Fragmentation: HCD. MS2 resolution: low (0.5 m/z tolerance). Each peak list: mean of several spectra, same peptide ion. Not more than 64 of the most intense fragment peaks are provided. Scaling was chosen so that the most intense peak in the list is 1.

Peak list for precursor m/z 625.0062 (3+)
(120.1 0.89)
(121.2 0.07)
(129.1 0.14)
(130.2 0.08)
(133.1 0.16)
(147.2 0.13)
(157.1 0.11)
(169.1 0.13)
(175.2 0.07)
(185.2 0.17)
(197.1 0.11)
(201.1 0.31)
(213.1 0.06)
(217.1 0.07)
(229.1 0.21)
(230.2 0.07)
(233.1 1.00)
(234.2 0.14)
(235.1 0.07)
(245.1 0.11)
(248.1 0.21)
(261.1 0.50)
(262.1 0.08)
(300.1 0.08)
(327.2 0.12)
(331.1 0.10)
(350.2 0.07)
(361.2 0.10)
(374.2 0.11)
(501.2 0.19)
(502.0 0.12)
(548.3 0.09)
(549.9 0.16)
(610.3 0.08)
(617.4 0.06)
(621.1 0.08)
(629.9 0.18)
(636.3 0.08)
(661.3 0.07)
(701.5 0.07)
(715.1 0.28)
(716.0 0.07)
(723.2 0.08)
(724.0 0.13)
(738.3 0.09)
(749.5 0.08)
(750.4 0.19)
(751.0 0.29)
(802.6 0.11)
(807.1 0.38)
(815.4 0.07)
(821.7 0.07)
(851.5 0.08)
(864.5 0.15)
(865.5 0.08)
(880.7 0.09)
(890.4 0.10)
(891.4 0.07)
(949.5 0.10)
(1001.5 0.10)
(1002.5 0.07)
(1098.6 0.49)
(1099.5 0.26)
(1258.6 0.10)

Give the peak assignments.
147.2	y1 +K
248.1	y2 +T
361.2	y3 +L
245.1	y4 2+ +Q
636.3	y5 +F
749.5	y6 +L
864.5	y7 +D
1001.5	y8 +H
501.2	y8 2+
1098.6	y9 +P
549.9	y9 2+
1258.6	y10 +C(+57.02)
629.9	y10 2+
715.1	y12 2+ +GL
750.4	y13 2+ +A
807.1	y14 2+ +L
880.7	y15 2+ +F
261.1	b2 +LF
374.2	b3 +L
129.1	y1-H2O
610.3	b11-H2O 2+
233.1	a2
120.1	F immonium
865.5	y7 M+1
1002.5	y8 M+1
1099.5	y9 M+1

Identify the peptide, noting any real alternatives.
LFLAGLC(+57.02)PHDLFQLTK (99%)

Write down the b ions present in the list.
b2 and b3.

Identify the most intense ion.
Peak at m/z 233.1, assigned a2: the first 2 residues (LF), charge 1+, minus CO.

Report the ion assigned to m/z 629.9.
m/z: 629.9 | Ion: y10 2+ | Description: the last 10 residues (CPHDLFQLTK), charge 2+